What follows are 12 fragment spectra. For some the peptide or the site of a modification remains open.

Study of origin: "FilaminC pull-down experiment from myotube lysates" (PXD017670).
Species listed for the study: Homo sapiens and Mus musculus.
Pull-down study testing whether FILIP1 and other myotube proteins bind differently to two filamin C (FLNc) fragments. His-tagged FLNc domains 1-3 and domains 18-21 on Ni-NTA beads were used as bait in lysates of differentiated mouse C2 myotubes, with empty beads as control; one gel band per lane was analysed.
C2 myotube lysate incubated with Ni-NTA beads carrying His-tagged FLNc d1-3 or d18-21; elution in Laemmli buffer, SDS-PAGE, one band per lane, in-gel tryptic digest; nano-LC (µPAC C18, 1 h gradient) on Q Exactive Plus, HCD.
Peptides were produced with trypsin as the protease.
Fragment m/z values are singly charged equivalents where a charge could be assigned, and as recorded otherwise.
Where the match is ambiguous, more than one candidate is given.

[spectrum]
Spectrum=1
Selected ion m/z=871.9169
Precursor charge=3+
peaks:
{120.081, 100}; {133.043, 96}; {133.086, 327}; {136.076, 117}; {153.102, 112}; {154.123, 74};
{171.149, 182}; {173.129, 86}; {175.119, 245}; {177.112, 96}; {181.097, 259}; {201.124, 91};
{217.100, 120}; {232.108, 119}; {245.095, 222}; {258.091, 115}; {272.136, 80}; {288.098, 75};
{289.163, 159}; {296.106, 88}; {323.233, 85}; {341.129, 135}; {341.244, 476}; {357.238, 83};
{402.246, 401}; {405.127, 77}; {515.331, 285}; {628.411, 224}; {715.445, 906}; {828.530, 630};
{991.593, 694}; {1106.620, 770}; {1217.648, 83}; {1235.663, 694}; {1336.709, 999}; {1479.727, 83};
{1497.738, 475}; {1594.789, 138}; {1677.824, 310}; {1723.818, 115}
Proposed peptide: no peptide assigned
Observed mass: 2612.729 Da

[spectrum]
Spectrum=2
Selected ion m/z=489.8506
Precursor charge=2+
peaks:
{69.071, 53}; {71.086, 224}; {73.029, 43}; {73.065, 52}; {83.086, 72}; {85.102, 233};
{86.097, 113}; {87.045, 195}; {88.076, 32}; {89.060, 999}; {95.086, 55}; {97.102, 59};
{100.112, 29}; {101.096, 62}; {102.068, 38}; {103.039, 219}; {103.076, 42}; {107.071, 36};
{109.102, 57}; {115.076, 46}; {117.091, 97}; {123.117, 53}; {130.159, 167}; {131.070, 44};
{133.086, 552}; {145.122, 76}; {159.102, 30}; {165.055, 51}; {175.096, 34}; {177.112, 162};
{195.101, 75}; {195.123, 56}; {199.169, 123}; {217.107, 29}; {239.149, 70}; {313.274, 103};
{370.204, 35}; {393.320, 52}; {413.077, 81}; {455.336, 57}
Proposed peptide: no reliable match
Observed mass: 977.687 Da

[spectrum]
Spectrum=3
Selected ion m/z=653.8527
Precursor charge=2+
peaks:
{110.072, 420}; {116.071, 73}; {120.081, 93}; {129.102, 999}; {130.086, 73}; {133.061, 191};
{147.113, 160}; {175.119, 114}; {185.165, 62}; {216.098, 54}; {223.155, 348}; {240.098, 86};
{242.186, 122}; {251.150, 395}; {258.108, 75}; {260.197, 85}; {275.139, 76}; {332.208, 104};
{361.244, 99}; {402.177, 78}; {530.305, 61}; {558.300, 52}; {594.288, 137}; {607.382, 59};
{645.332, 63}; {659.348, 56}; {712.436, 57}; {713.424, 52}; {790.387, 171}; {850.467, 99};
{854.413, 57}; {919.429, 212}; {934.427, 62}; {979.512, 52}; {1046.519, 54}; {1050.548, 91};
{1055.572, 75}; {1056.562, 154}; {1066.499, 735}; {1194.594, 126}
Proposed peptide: unassigned
Observed mass: 1305.691 Da

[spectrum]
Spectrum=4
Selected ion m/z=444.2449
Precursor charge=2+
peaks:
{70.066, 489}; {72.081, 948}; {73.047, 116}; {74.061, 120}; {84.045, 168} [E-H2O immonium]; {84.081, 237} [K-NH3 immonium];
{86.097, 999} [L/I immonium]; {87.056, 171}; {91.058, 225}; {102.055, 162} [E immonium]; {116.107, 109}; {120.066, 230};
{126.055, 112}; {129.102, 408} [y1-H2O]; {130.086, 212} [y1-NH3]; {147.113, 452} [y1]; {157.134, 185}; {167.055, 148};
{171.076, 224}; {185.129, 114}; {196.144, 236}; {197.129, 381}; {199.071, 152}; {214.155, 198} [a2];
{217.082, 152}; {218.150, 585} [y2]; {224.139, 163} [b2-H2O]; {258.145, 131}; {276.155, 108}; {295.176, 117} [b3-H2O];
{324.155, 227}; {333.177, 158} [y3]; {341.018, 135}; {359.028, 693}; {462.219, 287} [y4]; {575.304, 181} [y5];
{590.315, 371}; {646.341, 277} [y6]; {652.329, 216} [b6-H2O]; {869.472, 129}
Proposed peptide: QLALEDAK
Match probability: 98%
Modifications: none; Calculated monoisotopic mass: 886.4760 Da; Observed mass: 886.475 Da

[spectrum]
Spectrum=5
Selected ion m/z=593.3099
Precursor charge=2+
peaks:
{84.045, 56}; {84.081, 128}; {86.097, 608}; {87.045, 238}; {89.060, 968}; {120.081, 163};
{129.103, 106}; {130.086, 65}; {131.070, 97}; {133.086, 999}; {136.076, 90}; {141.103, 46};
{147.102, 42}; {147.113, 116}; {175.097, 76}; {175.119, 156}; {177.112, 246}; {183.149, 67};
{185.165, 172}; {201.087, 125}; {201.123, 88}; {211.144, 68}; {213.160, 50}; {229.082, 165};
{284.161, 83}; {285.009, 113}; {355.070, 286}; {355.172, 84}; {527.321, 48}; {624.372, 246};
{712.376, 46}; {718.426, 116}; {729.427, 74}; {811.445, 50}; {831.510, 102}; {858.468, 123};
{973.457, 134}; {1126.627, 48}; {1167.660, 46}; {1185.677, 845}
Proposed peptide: no peptide assigned
Observed mass: 1184.605 Da

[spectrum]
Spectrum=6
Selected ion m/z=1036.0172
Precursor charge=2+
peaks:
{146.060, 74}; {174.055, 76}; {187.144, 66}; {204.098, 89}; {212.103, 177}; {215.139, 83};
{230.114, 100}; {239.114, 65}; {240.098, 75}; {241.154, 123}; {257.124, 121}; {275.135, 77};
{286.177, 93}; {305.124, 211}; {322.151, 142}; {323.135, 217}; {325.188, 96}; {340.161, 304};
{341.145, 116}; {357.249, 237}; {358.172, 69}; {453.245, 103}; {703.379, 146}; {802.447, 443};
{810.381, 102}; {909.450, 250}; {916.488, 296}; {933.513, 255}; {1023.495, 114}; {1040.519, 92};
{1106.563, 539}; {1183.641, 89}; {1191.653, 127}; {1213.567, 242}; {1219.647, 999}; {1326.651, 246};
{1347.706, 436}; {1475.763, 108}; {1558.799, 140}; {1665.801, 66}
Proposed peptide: unknown
Observed mass: 2070.020 Da

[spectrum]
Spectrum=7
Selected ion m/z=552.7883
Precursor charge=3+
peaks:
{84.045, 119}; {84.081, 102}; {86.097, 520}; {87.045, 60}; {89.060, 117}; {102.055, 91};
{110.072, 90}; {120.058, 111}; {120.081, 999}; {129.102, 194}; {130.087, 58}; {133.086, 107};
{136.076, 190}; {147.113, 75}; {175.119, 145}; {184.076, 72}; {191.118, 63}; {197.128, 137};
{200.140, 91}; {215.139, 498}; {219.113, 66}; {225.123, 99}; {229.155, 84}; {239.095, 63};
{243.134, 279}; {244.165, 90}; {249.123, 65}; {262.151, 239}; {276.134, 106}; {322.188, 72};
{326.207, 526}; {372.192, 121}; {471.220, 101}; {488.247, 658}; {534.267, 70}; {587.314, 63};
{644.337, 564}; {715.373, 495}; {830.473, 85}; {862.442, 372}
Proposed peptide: unidentified
Observed mass: 1655.343 Da

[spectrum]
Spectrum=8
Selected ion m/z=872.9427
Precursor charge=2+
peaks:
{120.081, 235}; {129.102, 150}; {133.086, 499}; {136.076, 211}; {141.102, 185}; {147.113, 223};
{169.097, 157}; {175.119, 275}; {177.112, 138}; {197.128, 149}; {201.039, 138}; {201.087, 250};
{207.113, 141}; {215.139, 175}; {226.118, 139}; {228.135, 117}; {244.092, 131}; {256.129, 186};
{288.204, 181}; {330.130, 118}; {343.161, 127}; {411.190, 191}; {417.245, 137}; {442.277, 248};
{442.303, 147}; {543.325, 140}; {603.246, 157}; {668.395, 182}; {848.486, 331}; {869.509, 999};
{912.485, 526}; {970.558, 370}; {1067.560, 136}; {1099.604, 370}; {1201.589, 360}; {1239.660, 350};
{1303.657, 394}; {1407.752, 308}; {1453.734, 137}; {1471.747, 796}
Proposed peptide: unidentified
Observed mass: 1743.871 Da

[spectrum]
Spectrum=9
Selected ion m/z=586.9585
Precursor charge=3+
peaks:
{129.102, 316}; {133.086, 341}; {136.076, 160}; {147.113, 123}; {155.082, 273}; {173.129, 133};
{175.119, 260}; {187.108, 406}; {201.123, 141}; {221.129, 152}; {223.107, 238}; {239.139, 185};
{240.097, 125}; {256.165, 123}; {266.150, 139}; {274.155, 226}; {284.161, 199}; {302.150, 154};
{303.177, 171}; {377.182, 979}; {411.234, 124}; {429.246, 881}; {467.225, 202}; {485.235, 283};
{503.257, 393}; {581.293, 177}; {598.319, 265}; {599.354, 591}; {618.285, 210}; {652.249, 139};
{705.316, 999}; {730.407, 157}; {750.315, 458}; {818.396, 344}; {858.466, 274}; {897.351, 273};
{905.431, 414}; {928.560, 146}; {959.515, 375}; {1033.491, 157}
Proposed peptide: none found
Observed mass: 1757.854 Da

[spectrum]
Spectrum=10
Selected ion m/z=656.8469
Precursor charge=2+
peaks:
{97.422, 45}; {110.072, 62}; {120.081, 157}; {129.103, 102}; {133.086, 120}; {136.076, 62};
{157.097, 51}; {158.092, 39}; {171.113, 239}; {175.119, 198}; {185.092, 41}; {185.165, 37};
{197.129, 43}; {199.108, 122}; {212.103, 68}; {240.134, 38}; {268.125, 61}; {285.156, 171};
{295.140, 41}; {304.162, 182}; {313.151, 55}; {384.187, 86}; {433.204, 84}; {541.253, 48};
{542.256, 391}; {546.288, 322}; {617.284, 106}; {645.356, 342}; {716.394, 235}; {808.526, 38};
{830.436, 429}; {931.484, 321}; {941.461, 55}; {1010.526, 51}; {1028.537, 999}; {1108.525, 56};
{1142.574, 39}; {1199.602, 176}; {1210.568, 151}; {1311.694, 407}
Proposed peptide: unidentified
Observed mass: 1311.679 Da

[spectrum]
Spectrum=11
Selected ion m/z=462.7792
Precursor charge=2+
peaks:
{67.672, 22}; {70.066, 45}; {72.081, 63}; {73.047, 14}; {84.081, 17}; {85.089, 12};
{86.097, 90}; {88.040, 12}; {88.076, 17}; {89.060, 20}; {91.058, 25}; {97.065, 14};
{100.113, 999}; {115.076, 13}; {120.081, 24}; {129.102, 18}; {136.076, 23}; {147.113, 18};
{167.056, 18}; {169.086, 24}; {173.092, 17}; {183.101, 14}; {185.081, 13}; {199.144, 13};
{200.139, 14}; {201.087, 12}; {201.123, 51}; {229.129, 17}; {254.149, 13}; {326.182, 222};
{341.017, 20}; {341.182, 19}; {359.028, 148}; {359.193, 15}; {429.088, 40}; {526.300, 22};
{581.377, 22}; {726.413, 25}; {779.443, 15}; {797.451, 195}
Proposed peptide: unassigned
Observed mass: 923.544 Da

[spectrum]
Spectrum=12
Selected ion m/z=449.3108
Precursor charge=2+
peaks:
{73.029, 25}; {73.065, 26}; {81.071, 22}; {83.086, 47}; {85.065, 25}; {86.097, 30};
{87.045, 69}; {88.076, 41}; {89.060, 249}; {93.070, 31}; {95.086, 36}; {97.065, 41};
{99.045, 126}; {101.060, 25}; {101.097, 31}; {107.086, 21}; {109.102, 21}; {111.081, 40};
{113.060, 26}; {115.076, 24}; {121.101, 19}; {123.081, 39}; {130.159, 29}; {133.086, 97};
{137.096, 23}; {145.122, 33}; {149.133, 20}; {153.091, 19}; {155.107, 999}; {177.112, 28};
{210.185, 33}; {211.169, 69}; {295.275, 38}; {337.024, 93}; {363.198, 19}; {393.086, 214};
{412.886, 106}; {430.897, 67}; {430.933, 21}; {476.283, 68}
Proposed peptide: no reliable match
Observed mass: 896.607 Da